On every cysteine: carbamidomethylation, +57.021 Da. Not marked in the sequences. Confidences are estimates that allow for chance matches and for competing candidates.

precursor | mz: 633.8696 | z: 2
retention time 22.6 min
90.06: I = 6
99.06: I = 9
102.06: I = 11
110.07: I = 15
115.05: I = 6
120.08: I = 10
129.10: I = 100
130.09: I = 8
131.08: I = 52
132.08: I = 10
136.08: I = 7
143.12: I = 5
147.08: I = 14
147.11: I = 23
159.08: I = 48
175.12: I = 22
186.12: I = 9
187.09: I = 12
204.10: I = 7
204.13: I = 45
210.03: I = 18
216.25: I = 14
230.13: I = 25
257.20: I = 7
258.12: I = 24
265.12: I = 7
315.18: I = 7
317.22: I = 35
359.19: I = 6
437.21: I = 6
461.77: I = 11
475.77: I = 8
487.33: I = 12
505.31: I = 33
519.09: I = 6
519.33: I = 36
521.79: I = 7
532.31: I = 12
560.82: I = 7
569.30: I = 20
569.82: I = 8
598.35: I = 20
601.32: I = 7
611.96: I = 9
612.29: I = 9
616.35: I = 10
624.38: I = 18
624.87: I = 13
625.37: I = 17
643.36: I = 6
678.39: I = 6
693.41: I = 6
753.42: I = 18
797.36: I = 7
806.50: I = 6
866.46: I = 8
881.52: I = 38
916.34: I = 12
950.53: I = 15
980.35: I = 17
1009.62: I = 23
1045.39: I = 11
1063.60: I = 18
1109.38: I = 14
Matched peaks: 147.11 y1 +K, 204.13 y2 +G, 317.22 y3 +L, 487.33 y5 +GI, 624.38 y6 +H, 753.42 y7 +E, 881.52 y8 +K, 1009.62 y9 +K, 505.31 y9(2+), 598.35 y10(2+) +W, 258.12 b2 +AW, 643.36 b5 +KKE, 950.53 b8 +HGI, 475.77 b8(2+), 1063.60 b9 +L, 532.31 b9(2+), 560.82 b10(2+) +G, 129.10 y1-18, 130.09 y1-17, 186.12 y2-18, 230.13 a2, 624.87 p-18(2+), 257.20 KK internal, 315.18 WK internal, 437.21 EHGI internal, 102.06 Imm-E, 110.07 Imm-H, 625.37 p-18(2+) 13C
Call: AWKKEHGILGK
How sure: near certain
Not ruled out: -
Formula: C59H95N17O14
Matched intensity: 55%
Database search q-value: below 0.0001
Protein: Uncharacterized protein (Esi_0020_0174, D8LI04)
Position in protein: 99-109
Species: Ectocarpus siliculosus

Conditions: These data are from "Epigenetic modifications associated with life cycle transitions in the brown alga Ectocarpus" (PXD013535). Sample source (organism): Ectocarpus siliculosus. Proteins were proteolysed with trypsin. How were the spectra acquired? On Q Exactive HF-X, using HCD.